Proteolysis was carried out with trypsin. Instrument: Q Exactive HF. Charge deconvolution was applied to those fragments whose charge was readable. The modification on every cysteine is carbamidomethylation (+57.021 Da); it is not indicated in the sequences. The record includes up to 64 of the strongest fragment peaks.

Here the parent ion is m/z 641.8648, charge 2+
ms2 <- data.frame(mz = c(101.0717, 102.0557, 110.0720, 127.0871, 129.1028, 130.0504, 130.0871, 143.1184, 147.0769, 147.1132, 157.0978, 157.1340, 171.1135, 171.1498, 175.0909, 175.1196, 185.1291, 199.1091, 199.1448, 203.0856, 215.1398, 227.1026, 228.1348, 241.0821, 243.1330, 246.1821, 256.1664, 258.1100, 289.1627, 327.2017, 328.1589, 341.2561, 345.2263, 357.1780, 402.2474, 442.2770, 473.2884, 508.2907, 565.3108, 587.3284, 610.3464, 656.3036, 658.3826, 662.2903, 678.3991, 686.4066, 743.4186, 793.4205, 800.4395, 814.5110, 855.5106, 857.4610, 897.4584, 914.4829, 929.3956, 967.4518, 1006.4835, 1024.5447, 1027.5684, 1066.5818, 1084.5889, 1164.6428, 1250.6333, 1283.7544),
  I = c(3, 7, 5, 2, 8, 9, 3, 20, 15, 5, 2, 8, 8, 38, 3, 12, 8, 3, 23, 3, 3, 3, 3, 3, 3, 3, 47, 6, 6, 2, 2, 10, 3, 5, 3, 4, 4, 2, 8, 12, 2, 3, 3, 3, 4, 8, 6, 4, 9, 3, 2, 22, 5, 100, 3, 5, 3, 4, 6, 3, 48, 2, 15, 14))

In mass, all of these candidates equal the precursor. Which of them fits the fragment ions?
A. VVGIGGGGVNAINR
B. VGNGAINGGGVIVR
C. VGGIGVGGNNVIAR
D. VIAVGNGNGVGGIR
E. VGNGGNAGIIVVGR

Answer: A
A count of matched b and y ions gives 13 for A, 3 for B, 6 for C, 3 for D and 3 for E.

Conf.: 99%
Matched peaks: {"int VG-CO": 129.1028, "int GI-CO": 143.1184, "int VG": 157.0978, "int AI-CO": 157.1340, "int GI": 171.1135, "a2": 171.1498, "y1": 175.1196, "int AI": 185.1291, "b2": 199.1448, "int IN": 228.1348, "b3": 256.1664, "y2": 289.1627, "int VGIG": 327.2017, "y3": 402.2474, "y4": 473.2884, "y5": 587.3284, "b9-H2O": 678.3991, "y7": 743.4186, "b10-NH3": 793.4205, "y8": 800.4395, "y9": 857.4610, "y10-NH3": 897.4584, "y10": 914.4829, "y11": 1027.5684, "y12": 1084.5889}